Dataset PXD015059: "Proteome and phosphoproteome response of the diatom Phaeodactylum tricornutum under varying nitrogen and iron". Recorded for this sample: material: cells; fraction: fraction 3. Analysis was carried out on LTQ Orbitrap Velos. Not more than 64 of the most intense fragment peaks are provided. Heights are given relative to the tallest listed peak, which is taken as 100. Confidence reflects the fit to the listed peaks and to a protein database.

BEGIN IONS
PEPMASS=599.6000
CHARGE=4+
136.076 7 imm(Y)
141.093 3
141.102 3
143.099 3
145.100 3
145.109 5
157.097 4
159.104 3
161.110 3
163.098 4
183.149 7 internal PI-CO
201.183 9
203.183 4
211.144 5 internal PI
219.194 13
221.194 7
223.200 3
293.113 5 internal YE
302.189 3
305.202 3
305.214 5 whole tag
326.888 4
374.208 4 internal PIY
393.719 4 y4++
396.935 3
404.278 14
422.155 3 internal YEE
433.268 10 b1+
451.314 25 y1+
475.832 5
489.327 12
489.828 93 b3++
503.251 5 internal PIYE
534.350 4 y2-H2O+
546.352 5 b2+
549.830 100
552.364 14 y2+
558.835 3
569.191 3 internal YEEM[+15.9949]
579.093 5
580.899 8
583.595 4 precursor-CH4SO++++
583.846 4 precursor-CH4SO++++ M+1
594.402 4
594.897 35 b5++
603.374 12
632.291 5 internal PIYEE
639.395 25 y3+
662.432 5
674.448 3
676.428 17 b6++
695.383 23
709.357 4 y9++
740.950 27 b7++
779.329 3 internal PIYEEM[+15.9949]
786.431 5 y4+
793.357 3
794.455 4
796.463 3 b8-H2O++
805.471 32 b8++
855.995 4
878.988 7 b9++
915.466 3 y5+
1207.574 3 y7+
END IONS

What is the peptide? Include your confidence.
[+304.2054]-QIK[+304.2054]PIYEEM[+15.9949]STK[+304.2054]
Certainty: near certain
Other possibilities: none found